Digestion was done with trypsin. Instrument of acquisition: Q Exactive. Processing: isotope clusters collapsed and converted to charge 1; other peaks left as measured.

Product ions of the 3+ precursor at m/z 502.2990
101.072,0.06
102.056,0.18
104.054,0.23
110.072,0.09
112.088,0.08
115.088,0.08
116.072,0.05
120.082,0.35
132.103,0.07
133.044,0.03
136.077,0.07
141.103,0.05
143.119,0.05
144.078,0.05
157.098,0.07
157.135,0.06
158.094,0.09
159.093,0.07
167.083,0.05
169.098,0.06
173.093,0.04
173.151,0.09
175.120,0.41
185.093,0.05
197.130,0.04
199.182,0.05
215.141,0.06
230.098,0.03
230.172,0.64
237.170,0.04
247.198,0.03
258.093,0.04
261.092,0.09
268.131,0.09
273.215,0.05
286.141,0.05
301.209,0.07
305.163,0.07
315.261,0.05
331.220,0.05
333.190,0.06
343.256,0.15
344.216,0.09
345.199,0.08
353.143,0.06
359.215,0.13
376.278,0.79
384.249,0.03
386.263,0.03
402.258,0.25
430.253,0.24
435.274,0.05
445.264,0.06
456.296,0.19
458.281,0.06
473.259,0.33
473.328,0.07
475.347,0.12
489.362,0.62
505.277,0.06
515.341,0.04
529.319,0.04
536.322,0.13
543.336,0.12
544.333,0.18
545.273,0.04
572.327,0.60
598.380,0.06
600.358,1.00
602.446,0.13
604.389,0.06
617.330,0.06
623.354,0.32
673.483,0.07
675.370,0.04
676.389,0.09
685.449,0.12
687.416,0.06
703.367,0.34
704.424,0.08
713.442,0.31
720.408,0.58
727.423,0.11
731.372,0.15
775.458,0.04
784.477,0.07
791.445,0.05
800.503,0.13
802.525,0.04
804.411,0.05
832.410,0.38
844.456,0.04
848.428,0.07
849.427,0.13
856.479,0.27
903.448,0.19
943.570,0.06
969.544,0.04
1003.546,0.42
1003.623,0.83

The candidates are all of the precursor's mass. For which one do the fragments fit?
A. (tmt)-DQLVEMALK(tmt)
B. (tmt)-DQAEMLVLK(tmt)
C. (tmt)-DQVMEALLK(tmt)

Option C: (tmt)-DQVMEALLK(tmt). Number of matched b and y ions: 4 for A, 4 for B and 11 for C.

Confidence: 0.99
Peak annotations: 101.072: immonium Q; 102.056: immonium E; 104.054: immonium M; 230.172: tag ion; 345.199: b1+; 376.278: y1+; 445.264: a2+; 458.281: y6-H2O++; 473.259: b2+; 489.362: y2+; 544.333: a3+; 572.327: b3+; 602.446: y3+; 673.483: y4+; 675.370: a4+; 703.367: b4+; 802.525: y5+; 804.411: a5+; 832.410: b5+; 903.448: b6+